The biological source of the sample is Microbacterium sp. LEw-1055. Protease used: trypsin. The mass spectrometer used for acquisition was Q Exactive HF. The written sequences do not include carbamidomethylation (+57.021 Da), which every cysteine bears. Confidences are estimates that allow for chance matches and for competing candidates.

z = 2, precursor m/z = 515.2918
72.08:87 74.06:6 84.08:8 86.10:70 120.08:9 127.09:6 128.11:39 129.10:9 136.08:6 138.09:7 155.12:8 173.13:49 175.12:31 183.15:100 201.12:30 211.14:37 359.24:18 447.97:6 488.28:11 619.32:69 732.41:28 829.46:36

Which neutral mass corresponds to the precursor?
Applying (m/z − 1.00728) × 2 yields 1028.569 Da.

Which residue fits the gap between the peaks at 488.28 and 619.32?
The match is methionine (M): gap 131.04, residue mass 131.04.

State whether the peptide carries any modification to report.
None to report.

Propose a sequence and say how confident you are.
VTPLMELAR (99%)

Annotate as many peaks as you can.
72.08 → immonium V
74.06 → immonium T
86.10 → immonium L/I
173.13 → a2
175.12 → y1
183.15 → int. PL-CO
201.12 → b2
211.14 → int. PL
359.24 → y3
488.28 → y4
619.32 → y5
732.41 → y6
829.46 → y7

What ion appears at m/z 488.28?
The annotation at m/z 488.28 is y4, which stands for the last 4 residues (ELAR), charge 1+.

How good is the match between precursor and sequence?
+0.2 ppm, based on a calculated m/z of 515.2917.

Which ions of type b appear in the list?
b2.

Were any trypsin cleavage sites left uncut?
Zero.